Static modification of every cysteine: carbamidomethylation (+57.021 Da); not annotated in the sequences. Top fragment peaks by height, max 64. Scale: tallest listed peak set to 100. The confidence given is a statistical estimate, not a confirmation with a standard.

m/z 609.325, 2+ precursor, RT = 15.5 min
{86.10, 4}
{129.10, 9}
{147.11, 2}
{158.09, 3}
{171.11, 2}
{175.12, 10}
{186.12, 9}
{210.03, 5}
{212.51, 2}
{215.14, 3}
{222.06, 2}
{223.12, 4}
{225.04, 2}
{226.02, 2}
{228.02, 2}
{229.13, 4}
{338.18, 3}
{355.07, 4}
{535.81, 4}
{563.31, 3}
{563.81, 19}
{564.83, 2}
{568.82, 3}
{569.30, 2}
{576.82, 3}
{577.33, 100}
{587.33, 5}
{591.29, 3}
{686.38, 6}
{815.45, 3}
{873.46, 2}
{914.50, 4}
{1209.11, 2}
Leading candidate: M[Oxidation]RVEVGGQVAR
Match confidence: almost certain, 99%
Molecular formula: C49H88N18O16S; Protein match: DNA-directed RNA polymerase subunit beta' (rpoC, Q04IK7); Location: 1012-1022; Taxon: Streptococcus pneumoniae; Precursor neutral mass: 1216.635 Da
Interpreted peaks: 577.33 (parent-CH4SO++), 175.12 (y1), 686.38 (y7), 587.33 (y6), 535.81 (y10++), 914.50 (y9), 229.13 (y2-NH3), 158.09 (y1-NH3), 815.45 (y8)

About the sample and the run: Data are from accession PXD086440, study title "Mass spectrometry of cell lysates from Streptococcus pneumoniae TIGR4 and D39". Species listed for the study: Streptococcus pneumoniae TIGR4 and Streptococcus pneumoniae D39. Recorded for this sample: strain: TIGR4; genotype: wild type; material: cell lysate; extract: size-exclusion fractions 4-5, >10 kDa, SDS-PAGE band. Digestion of the proteins employed trypsin. Note that the instrument was Q Exactive HF.